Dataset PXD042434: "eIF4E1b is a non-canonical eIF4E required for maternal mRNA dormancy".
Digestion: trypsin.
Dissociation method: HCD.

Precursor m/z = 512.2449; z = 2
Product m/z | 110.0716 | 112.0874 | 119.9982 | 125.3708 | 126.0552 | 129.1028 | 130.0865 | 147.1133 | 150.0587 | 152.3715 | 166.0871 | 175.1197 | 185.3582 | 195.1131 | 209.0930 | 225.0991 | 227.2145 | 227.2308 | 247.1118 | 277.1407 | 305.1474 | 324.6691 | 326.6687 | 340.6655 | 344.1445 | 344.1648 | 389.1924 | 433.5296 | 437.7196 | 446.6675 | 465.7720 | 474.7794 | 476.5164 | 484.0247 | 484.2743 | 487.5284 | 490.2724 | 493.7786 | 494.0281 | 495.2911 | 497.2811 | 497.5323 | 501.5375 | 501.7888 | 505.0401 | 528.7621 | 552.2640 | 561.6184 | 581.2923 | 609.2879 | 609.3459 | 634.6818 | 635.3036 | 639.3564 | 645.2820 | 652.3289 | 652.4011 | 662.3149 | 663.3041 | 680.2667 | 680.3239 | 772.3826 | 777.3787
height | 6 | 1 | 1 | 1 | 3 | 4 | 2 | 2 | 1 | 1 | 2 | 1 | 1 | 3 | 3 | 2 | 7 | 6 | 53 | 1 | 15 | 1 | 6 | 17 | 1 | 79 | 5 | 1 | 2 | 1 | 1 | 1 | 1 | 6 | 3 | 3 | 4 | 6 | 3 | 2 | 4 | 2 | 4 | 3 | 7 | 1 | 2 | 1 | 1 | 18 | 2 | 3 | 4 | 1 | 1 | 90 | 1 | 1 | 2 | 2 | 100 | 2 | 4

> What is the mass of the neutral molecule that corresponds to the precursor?
Take the m/z, subtract 1.00728, multiply what remains by 2, and you get 1022.475 Da.

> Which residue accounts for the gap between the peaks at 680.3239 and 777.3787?
For a gap of 97.0548, the match is proline (P), with residue mass 97.0528.

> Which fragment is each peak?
[(150.06, "y(1) +M"), (247.11, "y(2) +P"), (344.16, "y(3) +P"), (552.26, "b(6)"), (609.29, "b(7) +G"), (305.15, "b(7)(2+)"), (680.32, "b(8) +A"), (340.67, "b(8)(2+)"), (777.38, "b(9) +P"), (389.19, "b(9)(2+)"), (437.72, "b(10)(2+) +P"), (277.14, "b(2)-NH3"), (662.31, "b(8)-H2O"), (663.30, "b(8)-NH3"), (581.29, "a(7)"), (652.33, "a(8)"), (195.11, "int(PP)"), (225.10, "int(HS)"), (110.07, "immonium H"), (112.09, "immonium R-NH3")]

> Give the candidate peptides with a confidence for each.
RHSGGGGAPPM [99%]

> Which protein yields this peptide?
LSM14A mRNA processing body assembly factor b isoform X1 (lsm14ab, A0A0R4IVM1), residues 253 to 263.

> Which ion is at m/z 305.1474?
For m/z 305.1474, the assignment is b(7)(2+): the first 7 residues (RHSGGGG), charge 2+.